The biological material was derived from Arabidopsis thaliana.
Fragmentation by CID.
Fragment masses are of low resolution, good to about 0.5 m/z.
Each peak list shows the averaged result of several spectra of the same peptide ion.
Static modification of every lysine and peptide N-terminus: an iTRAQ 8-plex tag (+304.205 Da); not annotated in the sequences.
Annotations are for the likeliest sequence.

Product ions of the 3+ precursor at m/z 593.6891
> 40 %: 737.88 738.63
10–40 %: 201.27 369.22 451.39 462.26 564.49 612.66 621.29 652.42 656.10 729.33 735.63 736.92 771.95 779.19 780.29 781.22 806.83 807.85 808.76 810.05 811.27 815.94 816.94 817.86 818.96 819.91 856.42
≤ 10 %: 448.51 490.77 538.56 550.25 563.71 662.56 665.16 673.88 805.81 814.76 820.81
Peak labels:
| m/z | ion |
|---|---|
| 451.39 | y1 |
| 538.56 | y2 |
| 652.42 | y3 |
| 856.42 | y5 |
| 369.22 | b1 2+ |
| 462.26 | b3 2+ |
| 490.77 | b4 2+ |
| 564.49 | b5 2+ |
| 621.29 | b6 2+ |
| 665.16 | b7 2+ |
| 656.10 | b7-H2O 2+ |
Ranked matches:
  KGEGFNSK [firm]
Calculated mass: 1778.0455 Da | Cleavages seen: 6 of 7 | Source protein: Polyprotein of EF-Ts, chloroplastic (PETs, Q9SZD6) | Location: 237-244 | Taxon: Arabidopsis thaliana | Order taken from the database: G2-E3